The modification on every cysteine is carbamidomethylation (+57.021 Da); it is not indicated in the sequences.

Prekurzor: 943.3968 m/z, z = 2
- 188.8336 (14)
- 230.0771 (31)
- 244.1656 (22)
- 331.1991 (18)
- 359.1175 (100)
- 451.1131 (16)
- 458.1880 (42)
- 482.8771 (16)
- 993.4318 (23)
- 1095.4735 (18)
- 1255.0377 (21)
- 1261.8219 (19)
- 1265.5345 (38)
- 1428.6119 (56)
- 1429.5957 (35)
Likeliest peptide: DNEVYGNTGGQESGM[Oxidation]SPK (confidence 0.90)
PTMs: oxidation on M15 | Formula: C75H116N22O33S | Theoretical neutral mass: 1884.7796 Da | Bonds covered: 7 of 17 | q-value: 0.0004 | From protein: Ferredoxin oxidoreductase beta subunit (forB2, O67230) | Residues: 156-173 | Organism: Aquifex aeolicus | Termini: one end was not made by the enzyme | Residues the ladder does not order: D1-N2, G6-T8, G9-M15, P17-K18
Ion assignments:
230.0771 b2
244.1656 y2
331.1991 y3
359.1175 b3
458.1880 b4
993.4318 y10
1265.5345 y13
1428.6119 y14

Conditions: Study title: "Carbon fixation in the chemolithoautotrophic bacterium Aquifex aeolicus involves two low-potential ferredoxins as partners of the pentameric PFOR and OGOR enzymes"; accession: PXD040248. Derived from Aquifex aeolicus. Sample details: strain: VF5; material: cells; medium: SME mineral medium with thiosulfate under H2/CO2; time: late exponential phase; extract: total protein extract (5% SDS), S-Trap digestion. Protein digestion was performed with trypsin. Instrument: Q Exactive (fragmentation by HCD).